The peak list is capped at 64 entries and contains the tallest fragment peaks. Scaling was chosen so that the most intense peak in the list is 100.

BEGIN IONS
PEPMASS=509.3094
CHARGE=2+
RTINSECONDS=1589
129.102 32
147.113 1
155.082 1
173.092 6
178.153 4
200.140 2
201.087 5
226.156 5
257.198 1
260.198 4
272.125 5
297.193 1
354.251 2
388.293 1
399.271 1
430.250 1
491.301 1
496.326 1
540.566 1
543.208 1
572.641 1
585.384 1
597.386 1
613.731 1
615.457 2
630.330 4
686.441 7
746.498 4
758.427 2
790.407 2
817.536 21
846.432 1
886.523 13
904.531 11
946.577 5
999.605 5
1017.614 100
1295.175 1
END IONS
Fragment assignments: y2 +KI 260.198 | y3 +K 388.293 | y5 +KV 615.457 | y6 +M 746.498 | y7 +A 817.536 | y8 +E 946.577 | b2 +AE 201.087 | b3 +A 272.125 | b6 +MKV 630.330 | b7 +K 758.427 | b8 +K 886.523 | a2 173.092 | prec 1017.614 | internal-AMKV 430.250
Assignment: AEAMKVKKI
Posterior probability: 99%
Monoisotopic mass: 1016.6052 Da; Precursor mass error: -1.0 ppm; Matched intensity: 67%; Backbone bonds with an ion: 7 of 8

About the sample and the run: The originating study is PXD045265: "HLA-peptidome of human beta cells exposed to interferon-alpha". The sample comes from Homo sapiens. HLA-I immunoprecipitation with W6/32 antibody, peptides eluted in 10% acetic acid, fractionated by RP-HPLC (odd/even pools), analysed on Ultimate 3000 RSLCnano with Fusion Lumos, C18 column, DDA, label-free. Sample details: strain: ECN90 beta-cell line; material: pancreatic beta cells; treatment: interferon-alpha; fraction: even HPLC fractions pool. Enzyme: none (no digestion step).